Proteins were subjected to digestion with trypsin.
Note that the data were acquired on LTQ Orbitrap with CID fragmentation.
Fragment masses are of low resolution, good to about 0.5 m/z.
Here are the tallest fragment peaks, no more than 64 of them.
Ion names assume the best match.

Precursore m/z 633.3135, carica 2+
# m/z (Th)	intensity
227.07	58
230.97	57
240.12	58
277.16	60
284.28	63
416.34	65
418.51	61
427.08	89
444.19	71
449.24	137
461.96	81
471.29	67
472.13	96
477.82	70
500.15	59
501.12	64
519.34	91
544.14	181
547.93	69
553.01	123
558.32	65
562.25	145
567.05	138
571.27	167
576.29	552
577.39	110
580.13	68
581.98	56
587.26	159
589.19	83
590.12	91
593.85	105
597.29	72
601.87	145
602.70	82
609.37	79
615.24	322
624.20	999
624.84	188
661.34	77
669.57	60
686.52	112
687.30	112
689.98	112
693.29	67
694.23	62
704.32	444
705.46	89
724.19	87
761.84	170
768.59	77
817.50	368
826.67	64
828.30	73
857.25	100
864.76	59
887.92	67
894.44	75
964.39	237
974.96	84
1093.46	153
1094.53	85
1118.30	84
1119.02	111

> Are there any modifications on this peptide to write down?
Nope.

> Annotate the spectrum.
284.28 b3-H2O
444.19 y3-H2O
449.24 b4
461.96 y3
501.12 y4-H2O
519.34 y4
544.14 b5-H2O
558.32 y5-H2O
562.25 b5
576.29 y5
577.39 y5 isotope
624.20 p-H2O 2+
704.32 y6
705.46 y6 isotope
817.50 y7
964.39 y8
1093.46 y9
1094.53 y9 isotope

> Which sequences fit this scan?
ATEFIQGGWEK
Assignment confidence: almost certain, 99%

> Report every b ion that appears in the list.
b4 and b5.

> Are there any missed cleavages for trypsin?
Count: 0.